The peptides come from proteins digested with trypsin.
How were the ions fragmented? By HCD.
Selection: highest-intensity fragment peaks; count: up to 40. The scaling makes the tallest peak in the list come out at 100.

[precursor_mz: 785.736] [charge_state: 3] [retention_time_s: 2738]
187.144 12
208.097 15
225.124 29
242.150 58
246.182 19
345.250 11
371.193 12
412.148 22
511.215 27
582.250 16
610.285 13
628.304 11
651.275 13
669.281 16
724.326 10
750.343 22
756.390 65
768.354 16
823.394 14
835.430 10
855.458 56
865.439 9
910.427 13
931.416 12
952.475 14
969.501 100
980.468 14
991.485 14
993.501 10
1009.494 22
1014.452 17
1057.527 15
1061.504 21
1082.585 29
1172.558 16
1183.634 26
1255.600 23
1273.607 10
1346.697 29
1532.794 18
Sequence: LQESEVHSVYTLNVN(-nh3)GQEVVK (confidence 50%) / LQESEVHSVYTLNVNGQ(-nh3)EVVK (confidence 20%)
The fragments leave the site open.
Explained peaks for the leading candidate: 225.124 b(2)-NH3, 242.150 b(2), 246.182 y(2), 345.250 y(3), 371.193 b(3), 412.148 internal-N(-nh3)GQE, 628.304 b(11)-H2O++, 756.390 y(7), 823.394 b(7), 835.430 y(15)++, 855.458 y(8), 910.427 b(8), 952.475 y(9)-NH3, 969.501 y(9), 991.485 b(9)-H2O, 1009.494 b(9), 1057.527 y(19)++, 1082.585 y(10), 1172.558 b(10), 1183.634 y(11), 1255.600 b(11)-H2O, 1273.607 b(11), 1346.697 y(12), 1532.794 y(14)